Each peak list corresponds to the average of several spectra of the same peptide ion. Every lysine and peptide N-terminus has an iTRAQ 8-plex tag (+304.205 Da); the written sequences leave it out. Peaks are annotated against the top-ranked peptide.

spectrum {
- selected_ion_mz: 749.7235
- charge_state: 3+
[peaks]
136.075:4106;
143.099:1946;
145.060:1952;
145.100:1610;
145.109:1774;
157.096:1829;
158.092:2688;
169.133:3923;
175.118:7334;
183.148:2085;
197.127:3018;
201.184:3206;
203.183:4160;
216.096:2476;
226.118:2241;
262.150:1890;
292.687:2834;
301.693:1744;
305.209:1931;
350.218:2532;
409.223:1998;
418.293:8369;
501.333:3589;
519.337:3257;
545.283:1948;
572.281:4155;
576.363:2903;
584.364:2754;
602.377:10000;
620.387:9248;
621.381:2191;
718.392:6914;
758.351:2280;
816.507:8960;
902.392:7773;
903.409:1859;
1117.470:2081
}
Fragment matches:
y1 +R: 175.12
y2 +S: 262.15
y3 +F: 409.22
y4 +Y: 572.28
y6 +GE: 758.35
y8 +GS: 902.39
y10 +SQ: 1117.47
b1 +L: 418.29
b2 +T: 519.34
b3 +T: 620.39
b5 +PV: 816.51
y1-NH3: 158.09
b2-H2O: 501.33
b3-H2O: 602.38
int(SG): 145.06
int(PV-CO): 169.13
int(PV): 197.13
int(SQ): 216.10
immonium Y: 136.08
whole tag: 305.21
b3 isotope: 621.38
y8 isotope: 903.41
Sequence: LTTPVVSGASQGSGEYFSR, probability 0.99
Modified residues: only the fixed ones | Calculated mass: 2246.1486 Da | Cleavages seen: 11 of 18 | Species: Arabidopsis thaliana

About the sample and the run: Organism of origin: Arabidopsis thaliana. Fragmentation technique: HCD.